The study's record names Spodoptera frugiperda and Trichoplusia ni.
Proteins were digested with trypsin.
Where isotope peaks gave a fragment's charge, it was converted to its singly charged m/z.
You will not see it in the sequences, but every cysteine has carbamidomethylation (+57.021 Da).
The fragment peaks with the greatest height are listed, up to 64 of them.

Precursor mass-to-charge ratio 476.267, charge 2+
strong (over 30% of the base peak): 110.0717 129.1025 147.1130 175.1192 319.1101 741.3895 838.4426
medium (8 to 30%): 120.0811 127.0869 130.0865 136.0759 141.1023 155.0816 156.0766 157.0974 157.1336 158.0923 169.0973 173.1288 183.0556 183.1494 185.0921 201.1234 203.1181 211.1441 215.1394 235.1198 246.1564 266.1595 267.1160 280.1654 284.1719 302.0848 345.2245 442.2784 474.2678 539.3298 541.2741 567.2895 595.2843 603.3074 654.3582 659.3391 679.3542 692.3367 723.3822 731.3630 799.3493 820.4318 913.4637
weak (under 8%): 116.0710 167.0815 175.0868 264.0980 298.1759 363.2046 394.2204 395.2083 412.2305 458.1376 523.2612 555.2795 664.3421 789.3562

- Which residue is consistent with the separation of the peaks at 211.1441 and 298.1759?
  That is a gap of 87.0318, so it matches serine (S) (residue mass 87.0320).

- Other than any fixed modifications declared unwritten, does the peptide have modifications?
  No reportable modification.

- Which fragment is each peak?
  y7 (838.4426), imm(H) (110.0717), y6 (741.3895), y1-H2O (129.1025), y1 (147.1130), y1-NH3 (130.0865), y2 (284.1719), int(PS) (185.0921), y5 (654.3582), a2 (183.1494), y7-H2O (820.4318), y2-H2O (266.1595), int(PS-CO) (157.0974), y4 (541.2741), b2 (211.1441), int(SL) (201.1234), int(SL-CO) (173.1288), int(PSLEQH) (692.3367), y6-H2O (723.3822), b3-H2O (280.1654), b3 (298.1759), y3 (412.2305), y3-NH3 (395.2083), int(PS-H2O) (167.0815), y3-H2O (394.2204), y4-H2O (523.2612), int(PSLEQ) (555.2795)

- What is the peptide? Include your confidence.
  LPSLEQHK
Match confidence: 99%

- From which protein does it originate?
  RNA helicase (LOC118271966, A0A9R0DND3, Spodoptera frugiperda), residues 562 to 569; it is shared, with other genes numbering 1.

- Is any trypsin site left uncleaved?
  It has none.